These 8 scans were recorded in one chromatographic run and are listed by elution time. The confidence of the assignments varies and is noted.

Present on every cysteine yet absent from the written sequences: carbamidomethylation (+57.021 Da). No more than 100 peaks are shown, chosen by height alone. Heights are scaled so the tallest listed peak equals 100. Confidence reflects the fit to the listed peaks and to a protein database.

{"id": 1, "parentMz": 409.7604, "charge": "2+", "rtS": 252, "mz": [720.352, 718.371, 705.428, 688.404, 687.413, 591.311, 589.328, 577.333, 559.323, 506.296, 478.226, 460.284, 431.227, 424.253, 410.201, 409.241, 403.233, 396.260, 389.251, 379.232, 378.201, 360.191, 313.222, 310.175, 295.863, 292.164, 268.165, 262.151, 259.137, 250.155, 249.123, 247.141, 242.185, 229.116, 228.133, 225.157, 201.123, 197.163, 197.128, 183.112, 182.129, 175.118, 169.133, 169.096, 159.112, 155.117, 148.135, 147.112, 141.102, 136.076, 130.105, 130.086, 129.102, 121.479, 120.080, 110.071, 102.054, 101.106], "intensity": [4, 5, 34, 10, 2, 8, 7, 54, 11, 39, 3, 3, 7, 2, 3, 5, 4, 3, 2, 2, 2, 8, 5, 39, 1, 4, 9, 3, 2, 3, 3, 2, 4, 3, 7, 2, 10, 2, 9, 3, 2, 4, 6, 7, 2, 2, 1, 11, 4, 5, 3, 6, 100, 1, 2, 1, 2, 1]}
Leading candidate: IKAPVYK
Confidence: 0.80
Also possible: none
Ions assigned:
101.106 → imm(K)
129.102 → y1-H2O
130.086 → y1-NH3
130.105 → y1-H2O isotope
136.076 → imm(Y)
141.102 → int AP-CO
147.112 → y1
169.096 → int AP
197.128 → b4-NH3++
225.157 → b2-NH3
242.185 → b2
268.165 → int APV
292.164 → y2-H2O
310.175 → y2
313.222 → b3
360.191 → int PVY
396.260 → int KAPV
431.227 → int APVY
506.296 → y4
577.333 → y5
688.404 → y6-NH3
705.428 → y6

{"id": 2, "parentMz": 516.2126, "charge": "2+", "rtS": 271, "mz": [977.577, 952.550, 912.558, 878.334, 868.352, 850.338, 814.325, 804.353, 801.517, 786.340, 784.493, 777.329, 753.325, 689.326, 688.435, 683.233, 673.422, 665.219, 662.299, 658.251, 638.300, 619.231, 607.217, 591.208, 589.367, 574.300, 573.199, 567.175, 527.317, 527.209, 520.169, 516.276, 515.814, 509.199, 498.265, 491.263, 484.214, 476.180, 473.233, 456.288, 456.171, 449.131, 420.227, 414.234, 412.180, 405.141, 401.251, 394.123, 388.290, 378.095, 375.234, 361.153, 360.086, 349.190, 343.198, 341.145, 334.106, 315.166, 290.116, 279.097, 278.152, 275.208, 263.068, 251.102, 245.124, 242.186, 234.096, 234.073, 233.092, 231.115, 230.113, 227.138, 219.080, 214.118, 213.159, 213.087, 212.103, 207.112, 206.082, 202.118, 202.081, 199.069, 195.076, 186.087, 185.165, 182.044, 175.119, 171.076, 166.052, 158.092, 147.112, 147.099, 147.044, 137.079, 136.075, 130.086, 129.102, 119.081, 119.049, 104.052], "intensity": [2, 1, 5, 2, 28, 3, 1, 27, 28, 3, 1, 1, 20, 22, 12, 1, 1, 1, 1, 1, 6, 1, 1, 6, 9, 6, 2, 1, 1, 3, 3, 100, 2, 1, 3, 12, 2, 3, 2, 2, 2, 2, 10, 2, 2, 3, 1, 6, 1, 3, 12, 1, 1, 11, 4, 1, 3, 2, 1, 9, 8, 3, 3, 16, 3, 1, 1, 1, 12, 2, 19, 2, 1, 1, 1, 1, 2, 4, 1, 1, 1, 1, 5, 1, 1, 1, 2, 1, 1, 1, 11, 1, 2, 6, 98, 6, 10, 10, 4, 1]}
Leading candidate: YDDM(ox)AAAMK
Confidence: 0.99
Also possible: none
Theoretical neutral mass: 1030.4100 Da | Order not fixed by the main ion series: none
Ions assigned:
104.052 → imm(M)
129.102 → y1-H2O
130.086 → y1-NH3
136.075 → imm(Y)
137.079 → imm(Y) isotope
147.112 → y1
214.118 → int AAA
219.080 → int M(ox)A
251.102 → a2
263.068 → int DM(ox)
278.152 → y2
279.097 → b2
290.116 → int M(ox)AA
334.106 → int DM(ox)A
349.190 → y3
361.153 → int M(ox)AAA
378.095 → int DDM(ox)
394.123 → b3
405.141 → int DM(ox)AA
420.227 → y4
449.131 → int DDM(ox)A
484.214 → precursor-CH4SO++
491.263 → y5
574.300 → y6-CH4SO
619.231 → b6-CH4SO
638.300 → y6
665.219 → b6-H2O
683.233 → b6
689.326 → y7-CH4SO
753.325 → y7
804.353 → y8-CH4SO
850.338 → y8-H2O
868.352 → y8

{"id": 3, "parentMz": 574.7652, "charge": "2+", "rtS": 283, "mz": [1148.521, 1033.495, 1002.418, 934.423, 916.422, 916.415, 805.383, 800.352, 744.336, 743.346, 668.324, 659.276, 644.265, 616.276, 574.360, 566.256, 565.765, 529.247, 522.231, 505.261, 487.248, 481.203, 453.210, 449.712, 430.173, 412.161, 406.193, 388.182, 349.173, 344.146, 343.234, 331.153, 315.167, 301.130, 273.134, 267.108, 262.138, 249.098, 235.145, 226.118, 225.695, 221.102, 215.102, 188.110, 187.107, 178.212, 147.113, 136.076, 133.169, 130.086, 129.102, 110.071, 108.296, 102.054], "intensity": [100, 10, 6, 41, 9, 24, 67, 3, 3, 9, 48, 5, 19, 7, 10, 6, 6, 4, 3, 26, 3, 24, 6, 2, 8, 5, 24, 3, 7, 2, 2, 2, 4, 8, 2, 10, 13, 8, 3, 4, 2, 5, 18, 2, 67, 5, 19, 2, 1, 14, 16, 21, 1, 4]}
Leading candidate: DVEHYVGSDK
Confidence: 0.99
Also possible: none
Theoretical neutral mass: 1147.5146 Da | Order not fixed by the main ion series: none
Ions assigned:
102.054 → imm(E)
110.071 → imm(H)
129.102 → y1-H2O
130.086 → y1-NH3
136.076 → imm(Y)
147.113 → y1
187.107 → a2
188.110 → a2 isotope
215.102 → b2
249.098 → int EH-H2O
262.138 → y2
267.108 → int EH
273.134 → int HY-CO
301.130 → int HY
344.146 → b3
349.173 → y3
388.182 → y4-H2O
406.193 → y4
412.161 → int EHY-H2O
430.173 → int EHY
453.210 → a4
481.203 → b4
487.248 → y5-H2O
505.261 → y5
565.765 → precursor-H2O++
566.256 → precursor-NH3++
616.276 → a5
644.265 → b5
668.324 → y6
800.352 → b7
805.383 → y7
916.415 → y8-H2O
934.423 → y8
1002.418 → b9
1033.495 → y9
1148.521 → precursor

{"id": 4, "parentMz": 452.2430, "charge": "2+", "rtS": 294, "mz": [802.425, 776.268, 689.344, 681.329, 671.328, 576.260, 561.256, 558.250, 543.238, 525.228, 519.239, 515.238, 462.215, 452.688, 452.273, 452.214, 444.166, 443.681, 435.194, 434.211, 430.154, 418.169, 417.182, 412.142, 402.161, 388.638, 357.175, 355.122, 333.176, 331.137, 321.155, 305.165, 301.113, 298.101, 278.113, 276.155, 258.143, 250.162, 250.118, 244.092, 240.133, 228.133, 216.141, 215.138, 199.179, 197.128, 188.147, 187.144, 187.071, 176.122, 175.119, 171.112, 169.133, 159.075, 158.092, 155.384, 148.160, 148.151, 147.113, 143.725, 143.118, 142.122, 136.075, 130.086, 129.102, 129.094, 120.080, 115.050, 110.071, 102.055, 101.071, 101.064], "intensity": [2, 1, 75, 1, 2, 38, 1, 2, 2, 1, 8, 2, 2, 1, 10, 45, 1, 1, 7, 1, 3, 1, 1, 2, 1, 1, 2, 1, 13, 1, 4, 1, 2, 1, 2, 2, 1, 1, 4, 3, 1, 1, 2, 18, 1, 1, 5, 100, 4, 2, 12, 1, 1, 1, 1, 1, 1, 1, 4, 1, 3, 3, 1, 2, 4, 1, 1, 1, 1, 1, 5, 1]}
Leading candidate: TIIGGEGEK
Confidence: 0.99
Also possible: none
Theoretical neutral mass: 902.4709 Da | Order not fixed by the main ion series: none
Ions assigned:
102.055 → imm(E)
115.050 → int GG
129.102 → y1-H2O
130.086 → y1-NH3
143.118 → int IG-CO
147.113 → y1
159.075 → int GE-CO
171.112 → int IG
187.071 → int GE
187.144 → a2
188.147 → a2 isotope
197.128 → b2-H2O
215.138 → b2
216.141 → b2 isotope
228.133 → int IGG
244.092 → int GGE
258.143 → y2-H2O
276.155 → y2
301.113 → int GGEG
333.176 → y3
357.175 → int IGGE
462.215 → y4
519.239 → y5
558.250 → y6-H2O
576.260 → y6
671.328 → y7-H2O
689.344 → y7
802.425 → y8

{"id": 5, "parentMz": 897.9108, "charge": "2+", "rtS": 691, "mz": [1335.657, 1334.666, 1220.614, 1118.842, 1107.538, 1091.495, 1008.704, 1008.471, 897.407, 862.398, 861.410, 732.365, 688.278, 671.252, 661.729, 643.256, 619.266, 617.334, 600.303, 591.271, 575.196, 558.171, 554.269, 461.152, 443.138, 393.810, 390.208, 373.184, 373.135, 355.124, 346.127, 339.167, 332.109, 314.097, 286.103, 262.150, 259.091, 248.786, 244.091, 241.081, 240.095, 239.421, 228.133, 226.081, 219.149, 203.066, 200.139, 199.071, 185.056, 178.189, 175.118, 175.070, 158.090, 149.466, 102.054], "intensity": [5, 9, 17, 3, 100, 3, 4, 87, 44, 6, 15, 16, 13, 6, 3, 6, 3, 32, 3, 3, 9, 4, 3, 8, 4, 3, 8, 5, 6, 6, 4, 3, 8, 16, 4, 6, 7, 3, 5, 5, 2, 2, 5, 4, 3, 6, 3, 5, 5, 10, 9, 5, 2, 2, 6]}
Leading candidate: DSEENIVFEDNLQSR
Confidence: 0.99
Also possible: none
Theoretical neutral mass: 1793.8068 Da | Order not fixed by the main ion series: D1-S2, N11-L12
Ions assigned:
102.054 → imm(E)
158.090 → y1-NH3
175.070 → a2
175.118 → y1
185.056 → b2-H2O
200.139 → int NI-CO
203.066 → b2
226.081 → int EN-H2O
228.133 → int NI
241.081 → int EE-H2O
244.091 → int EN
259.091 → int EE
262.150 → y2
314.097 → b3-H2O
332.109 → b3
355.124 → int EEN-H2O
373.135 → int EEN
373.184 → y3-NH3
390.208 → y3
443.138 → b4-H2O
461.152 → b4
554.269 → y9++
558.171 → b5-NH3
575.196 → b5
600.303 → y5-NH3
617.334 → y5
671.252 → b6-NH3
688.278 → b6
732.365 → y6
861.410 → y7
1008.471 → y8
1107.538 → y9
1220.614 → y10
1334.666 → y11

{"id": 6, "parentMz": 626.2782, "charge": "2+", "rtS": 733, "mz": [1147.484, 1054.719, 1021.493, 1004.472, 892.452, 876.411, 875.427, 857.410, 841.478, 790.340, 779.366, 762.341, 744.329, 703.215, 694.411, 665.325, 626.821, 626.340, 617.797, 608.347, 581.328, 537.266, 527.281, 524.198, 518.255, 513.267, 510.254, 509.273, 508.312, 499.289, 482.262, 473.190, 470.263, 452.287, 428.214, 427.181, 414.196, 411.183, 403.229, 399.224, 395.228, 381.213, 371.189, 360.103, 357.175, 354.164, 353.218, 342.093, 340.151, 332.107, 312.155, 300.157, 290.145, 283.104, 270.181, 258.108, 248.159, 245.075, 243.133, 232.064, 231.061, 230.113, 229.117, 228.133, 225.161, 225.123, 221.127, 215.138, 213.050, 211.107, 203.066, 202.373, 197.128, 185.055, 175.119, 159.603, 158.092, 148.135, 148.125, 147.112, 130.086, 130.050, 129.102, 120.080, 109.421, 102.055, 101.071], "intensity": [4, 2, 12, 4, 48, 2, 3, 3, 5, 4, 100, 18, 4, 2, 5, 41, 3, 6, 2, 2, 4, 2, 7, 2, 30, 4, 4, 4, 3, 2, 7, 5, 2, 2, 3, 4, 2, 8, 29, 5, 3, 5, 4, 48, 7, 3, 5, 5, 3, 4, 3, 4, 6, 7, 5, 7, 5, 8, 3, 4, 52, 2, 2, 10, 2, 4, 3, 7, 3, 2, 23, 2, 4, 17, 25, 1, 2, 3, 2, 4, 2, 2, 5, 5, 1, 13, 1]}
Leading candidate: DDELNFDLDR
Confidence: 0.99
Also possible: none
Theoretical neutral mass: 1250.5415 Da | Order not fixed by the main ion series: none
Ions assigned:
102.055 → imm(E)
120.080 → imm(F)
158.092 → y1-NH3
175.119 → y1
203.066 → a2
213.050 → b2-H2O
215.138 → int EL-CO
225.123 → int EL-H2O
228.133 → int LN
229.117 → int DL
231.061 → b2
232.064 → b2 isotope
243.133 → int EL
245.075 → int DE
290.145 → y2
332.107 → a3
342.093 → b3-H2O
357.175 → int ELN
360.103 → b3
403.229 → y3
473.190 → b4
518.255 → y4
665.325 → y5
762.341 → y6-NH3
779.366 → y6
875.427 → y7-NH3
892.452 → y7
1004.472 → y8-NH3
1021.493 → y8

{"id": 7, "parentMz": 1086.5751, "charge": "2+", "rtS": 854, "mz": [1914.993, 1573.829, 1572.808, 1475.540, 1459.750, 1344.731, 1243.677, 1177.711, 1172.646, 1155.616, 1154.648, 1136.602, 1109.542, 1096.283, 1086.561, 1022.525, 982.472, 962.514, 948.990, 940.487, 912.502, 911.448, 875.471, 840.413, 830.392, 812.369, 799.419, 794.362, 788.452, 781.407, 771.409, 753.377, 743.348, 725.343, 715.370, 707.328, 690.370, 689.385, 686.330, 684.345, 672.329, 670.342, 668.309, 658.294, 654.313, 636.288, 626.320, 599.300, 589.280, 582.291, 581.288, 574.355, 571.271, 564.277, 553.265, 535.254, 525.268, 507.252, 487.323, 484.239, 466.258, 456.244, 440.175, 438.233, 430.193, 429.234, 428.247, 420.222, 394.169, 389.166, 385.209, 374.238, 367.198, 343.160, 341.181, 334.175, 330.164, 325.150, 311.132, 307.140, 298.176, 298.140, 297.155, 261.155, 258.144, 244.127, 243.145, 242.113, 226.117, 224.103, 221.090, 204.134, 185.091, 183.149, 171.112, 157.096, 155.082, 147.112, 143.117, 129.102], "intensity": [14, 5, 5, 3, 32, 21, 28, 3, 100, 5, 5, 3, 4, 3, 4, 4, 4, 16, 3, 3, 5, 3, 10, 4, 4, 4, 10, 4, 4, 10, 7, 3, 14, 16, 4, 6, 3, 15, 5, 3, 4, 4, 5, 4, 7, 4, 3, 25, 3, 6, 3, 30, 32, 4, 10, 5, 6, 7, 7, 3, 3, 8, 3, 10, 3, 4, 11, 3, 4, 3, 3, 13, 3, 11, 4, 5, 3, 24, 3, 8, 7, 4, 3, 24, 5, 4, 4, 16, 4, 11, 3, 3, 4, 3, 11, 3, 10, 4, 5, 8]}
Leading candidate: VASPGSTIDTAPLSSVDSLINK
Confidence: 0.99
Also possible: none
Theoretical neutral mass: 2171.1321 Da | Order not fixed by the main ion series: V1-A2, P4-I8, P12-L13
Ions assigned:
129.102 → y1-H2O
143.117 → a2
147.112 → y1
155.082 → int PG
157.096 → int SP-CO
171.112 → b2
185.091 → int SP
224.103 → int SPG-H2O
242.113 → int SPG
243.145 → y2-H2O
244.127 → y2-NH3
258.144 → b3
261.155 → y2
298.176 → int PLS
330.164 → int TID
343.160 → int PGST
374.238 → y3
385.209 → int PLSS
389.166 → int SSVD
428.247 → int SLIN
429.234 → int DSLI
456.244 → int PGSTI
487.323 → y4
571.271 → int PGSTID
574.355 → y5
582.291 → b7-H2O
599.300 → int PLSSVD
689.385 → y6
771.409 → y7-NH3
788.452 → y7
875.471 → y8
911.448 → b10-H2O
948.990 → y19-H2O++
962.514 → y9
982.472 → b11-H2O
1154.648 → y11-H2O
1155.616 → y11-NH3
1172.646 → y11
1243.677 → y12
1344.731 → y13
1459.750 → y14
1914.993 → y19

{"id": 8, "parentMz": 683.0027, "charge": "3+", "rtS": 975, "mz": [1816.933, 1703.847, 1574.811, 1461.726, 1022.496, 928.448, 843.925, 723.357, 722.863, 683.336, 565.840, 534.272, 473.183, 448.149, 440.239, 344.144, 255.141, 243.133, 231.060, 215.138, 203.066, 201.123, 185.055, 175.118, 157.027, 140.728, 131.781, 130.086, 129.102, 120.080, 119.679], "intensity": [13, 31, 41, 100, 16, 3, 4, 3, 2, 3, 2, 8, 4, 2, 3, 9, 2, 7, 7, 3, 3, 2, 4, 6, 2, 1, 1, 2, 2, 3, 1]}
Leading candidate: DDLELPWRPLYDMVER
Confidence: 0.90
Also possible: none
Theoretical neutral mass: 2045.9881 Da | Order not fixed by the main ion series: P6-R8, P9-D12, M13-E15
Ions assigned:
175.118 → y1
203.066 → a2
215.138 → int LE-CO
231.060 → b2
243.133 → int LE
344.144 → b3
440.239 → int PWR
473.183 → b4
534.272 → y4
843.925 → y13-NH3++
1022.496 → y8
1461.726 → y11
1574.811 → y12
1703.847 → y13
1816.933 → y14

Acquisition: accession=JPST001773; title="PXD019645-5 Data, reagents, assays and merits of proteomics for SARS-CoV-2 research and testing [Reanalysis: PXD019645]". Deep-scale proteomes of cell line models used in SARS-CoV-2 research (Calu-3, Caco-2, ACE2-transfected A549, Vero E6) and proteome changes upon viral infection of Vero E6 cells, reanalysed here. Digested with trypsin. The instrument used was Orbitrap Fusion Lumos.